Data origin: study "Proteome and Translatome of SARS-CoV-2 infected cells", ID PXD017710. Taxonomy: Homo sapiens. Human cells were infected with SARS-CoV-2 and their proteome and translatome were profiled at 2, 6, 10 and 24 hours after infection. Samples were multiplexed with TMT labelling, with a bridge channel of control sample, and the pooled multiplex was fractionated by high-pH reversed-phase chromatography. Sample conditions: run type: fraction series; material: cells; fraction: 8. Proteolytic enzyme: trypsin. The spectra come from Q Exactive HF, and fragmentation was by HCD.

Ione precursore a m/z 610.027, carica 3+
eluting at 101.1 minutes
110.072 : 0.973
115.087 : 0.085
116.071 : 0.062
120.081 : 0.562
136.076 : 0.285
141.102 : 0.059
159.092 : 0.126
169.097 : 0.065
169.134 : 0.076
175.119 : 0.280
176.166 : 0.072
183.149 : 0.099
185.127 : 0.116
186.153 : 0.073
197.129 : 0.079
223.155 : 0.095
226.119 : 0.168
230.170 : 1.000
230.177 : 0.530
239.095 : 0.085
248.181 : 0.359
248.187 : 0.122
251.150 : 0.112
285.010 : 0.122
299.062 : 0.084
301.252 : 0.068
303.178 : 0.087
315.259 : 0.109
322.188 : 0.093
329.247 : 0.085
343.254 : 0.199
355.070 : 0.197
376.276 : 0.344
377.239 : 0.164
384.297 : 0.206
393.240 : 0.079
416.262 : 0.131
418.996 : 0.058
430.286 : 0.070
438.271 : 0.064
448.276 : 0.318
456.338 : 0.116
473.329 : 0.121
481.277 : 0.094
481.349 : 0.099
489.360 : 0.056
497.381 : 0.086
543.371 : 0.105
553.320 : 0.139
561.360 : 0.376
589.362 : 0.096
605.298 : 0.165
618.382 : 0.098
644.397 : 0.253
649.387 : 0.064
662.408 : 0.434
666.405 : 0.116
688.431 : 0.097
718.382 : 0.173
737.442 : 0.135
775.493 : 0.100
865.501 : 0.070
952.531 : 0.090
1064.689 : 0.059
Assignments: 175.119 y1 +R, 303.178 y2 +Q, 416.262 y3 +I, 553.320 y4 +H, 666.405 y5 +L, 737.442 y6 +A, 865.501 y7 +Q, 952.531 y8 +S, 377.239 b1 +[TMT6plex]-F, 448.276 b2 +A, 561.360 b3 +L, 662.408 b4 +T, 775.493 b5 +L, 644.397 b4-H2O, 322.188 int. ALH, 110.072 Imm-H, 120.081 Imm-F, 230.170 intact tag
Best candidate: [TMT6plex]-FALTLTSQALHIQR (very high, 99%)
Mods: a TMT 6/10/11-plex tag on the N-terminus
Chemical formula: C80[13C]4H139N22[15N]O22
Intensity explained: 48%
Bond coverage: 13 of 13
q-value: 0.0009
Source protein: Sphingosine kinase 2 (SPHK2, Q9NRA0)
Residues: 65-78
Species: Homo sapiens
Precursor neutral mass: 1827.059 Da